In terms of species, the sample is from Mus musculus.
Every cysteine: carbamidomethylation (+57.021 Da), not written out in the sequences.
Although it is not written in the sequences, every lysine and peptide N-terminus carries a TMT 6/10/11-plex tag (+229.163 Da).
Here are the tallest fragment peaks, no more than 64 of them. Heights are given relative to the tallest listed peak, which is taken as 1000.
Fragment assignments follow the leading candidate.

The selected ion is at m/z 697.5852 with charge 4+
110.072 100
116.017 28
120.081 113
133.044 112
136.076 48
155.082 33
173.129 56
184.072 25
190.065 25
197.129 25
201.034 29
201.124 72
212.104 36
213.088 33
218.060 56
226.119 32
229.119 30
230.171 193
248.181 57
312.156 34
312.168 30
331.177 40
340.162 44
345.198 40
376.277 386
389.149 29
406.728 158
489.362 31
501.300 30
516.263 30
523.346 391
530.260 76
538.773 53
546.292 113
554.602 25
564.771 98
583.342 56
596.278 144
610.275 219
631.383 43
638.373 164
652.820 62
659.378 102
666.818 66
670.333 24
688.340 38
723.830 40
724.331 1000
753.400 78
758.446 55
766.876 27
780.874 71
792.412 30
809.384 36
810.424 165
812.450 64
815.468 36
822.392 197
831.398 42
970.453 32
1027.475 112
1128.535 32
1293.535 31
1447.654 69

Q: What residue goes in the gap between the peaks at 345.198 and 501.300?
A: The residue matching the gap of 156.102 is arginine (R), residue mass 156.101.

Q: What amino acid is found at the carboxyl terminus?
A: Lysine [K].

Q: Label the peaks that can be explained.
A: 376.277: y1; 523.346: y2; 638.373: y3; 753.400: y4; 810.424: y5; 970.453: y6; 1027.475: y7; 345.198: b1; 501.300: b2; 812.450: b5; 406.728: b5++; 530.260: b7++; 610.275: b8++; 666.818: b9++; 1447.654: b10; 724.331: b10++; 780.874: b11++; 831.398: b12++; 792.412: y5-H2O; 583.342: b3-NH3; 822.392: b12-H2O++; 173.129: int. TV-CO; 190.065: int. GC-CO; 197.129: int. VP; 201.124: int. TV; 213.088: int. PD; 218.060: int. GC; 229.119: int. IN[Deamidated]; 312.156: int. VPD; 389.149: int. CIN[Deamidated]; 120.081: imm. F; 133.044: imm. C(cam); 230.171: whole tag

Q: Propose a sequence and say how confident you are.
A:
1) DRVPDSCCIN[Deamidated]ITVGCGN[Deamidated]DFK	0.99

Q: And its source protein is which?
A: CD63 antigen (Cd63, P41731), residues 163 to 182.

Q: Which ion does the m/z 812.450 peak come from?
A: Assignment for m/z 812.450: b5, i.e. the first 5 residues (DRVPD), charge 1+.

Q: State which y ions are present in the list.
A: y1, y2, y3, y4, y5, y6 and y7.

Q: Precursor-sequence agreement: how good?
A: A theoretical m/z of 697.5843 puts the error at +1.3 ppm.